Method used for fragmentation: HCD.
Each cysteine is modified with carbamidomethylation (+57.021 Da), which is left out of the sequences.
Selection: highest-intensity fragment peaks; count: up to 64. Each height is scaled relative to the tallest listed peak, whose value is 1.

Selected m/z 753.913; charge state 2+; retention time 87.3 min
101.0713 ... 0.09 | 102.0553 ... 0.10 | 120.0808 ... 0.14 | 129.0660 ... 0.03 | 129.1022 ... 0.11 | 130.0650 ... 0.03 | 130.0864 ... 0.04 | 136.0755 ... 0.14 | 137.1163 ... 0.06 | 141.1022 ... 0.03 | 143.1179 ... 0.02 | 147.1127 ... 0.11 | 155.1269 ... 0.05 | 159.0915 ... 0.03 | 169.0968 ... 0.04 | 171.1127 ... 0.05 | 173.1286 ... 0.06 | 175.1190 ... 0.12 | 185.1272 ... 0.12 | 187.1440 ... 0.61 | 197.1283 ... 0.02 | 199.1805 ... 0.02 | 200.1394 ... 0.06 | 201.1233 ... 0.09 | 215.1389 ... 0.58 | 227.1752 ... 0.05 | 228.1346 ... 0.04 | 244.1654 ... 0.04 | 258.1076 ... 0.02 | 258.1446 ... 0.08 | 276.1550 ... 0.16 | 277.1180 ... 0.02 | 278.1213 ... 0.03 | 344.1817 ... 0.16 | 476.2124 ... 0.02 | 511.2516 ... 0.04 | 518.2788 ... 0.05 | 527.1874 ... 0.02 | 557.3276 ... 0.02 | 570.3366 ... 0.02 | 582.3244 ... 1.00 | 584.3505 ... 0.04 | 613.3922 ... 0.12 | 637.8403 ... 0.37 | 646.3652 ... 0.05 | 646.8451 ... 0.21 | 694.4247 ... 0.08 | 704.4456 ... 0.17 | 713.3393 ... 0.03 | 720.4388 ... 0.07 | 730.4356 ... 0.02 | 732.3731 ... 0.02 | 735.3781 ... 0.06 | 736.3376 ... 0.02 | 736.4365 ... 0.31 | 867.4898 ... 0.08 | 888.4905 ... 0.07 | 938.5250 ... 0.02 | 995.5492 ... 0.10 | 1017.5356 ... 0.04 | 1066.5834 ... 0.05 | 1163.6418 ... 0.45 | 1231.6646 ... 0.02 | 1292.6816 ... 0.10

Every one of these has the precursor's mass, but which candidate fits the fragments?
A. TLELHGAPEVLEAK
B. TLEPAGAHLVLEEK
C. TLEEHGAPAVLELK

B
In terms of matched b and y ions, the counts are 7 for A, 15 for B and 7 for C.

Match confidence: 99%
Peaks accounted for:
internal-AG-CO	101.0713
imm(E)	102.0553
internal-AG	129.0660
y(1)-H2O	129.1022
y(1)-NH3	130.0864
internal-PA-CO	141.1022
y(1)	147.1127
internal-PA	169.0968
a(2)	187.1440
b(2)-H2O	197.1283
b(2)	215.1389
y(2)-H2O	258.1446
y(2)	276.1550
b(3)	344.1817
y(4)	518.2788
y(11) 2+	582.3244
y(12)-H2O 2+	637.8403
y(12) 2+	646.8451
y(6)	730.4356
y(7)	867.4898
y(8)	938.5250
y(9)	995.5492
y(10)	1066.5834
y(11)	1163.6418
b(12)	1231.6646
y(12)	1292.6816